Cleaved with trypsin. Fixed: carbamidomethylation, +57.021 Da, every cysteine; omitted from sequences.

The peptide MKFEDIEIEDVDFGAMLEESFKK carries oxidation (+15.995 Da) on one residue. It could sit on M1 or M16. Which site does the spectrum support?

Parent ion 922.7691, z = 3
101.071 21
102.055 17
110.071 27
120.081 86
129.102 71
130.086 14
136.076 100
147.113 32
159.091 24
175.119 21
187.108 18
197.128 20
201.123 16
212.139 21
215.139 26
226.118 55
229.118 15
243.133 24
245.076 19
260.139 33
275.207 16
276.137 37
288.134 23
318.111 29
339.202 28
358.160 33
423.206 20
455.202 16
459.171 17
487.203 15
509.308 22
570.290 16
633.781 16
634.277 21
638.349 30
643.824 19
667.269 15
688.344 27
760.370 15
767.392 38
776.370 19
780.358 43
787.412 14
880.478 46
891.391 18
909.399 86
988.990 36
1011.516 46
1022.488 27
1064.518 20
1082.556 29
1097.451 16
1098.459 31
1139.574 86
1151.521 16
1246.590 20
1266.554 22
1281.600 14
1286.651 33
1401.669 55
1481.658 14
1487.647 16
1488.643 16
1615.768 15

The peptide is M[Oxidation]KFEDIEIEDVDFGAMLEESFKK; the site is M1. Compatible with b7 at 909.399, y10 at 1139.574 and y12 at 1401.669: M1. Not compatible: M16.

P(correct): 0.99
Matched peaks: imm(E) 102.055; imm(F) 120.081; y1-H2O 129.102; y1-NH3 130.086; y1 147.113; internal DI-CO 201.123; b2-CH4SO 212.139; internal IE-CO 215.139; internal DI 229.118; internal IE 243.133; internal ED 245.076; y2 275.207; b2 276.137; internal EDI 358.160; b3 423.206; b7^2+ 455.202; internal EDVD 459.171; internal EDIE 487.203; y4 509.308; y10^2+ 570.290; b10^2+ 633.781; b10^2+ isotope 634.277; y5 638.349; y11^2+ 643.824; b5 667.269; y6 767.392; b6 780.358; y7 880.478; b7-H2O 891.391; b7 909.399; y8 1011.516; b8 1022.488; y9 1082.556; y10 1139.574; b9 1151.521; b10 1266.554; y11 1286.651; y12 1401.669; y14 1615.768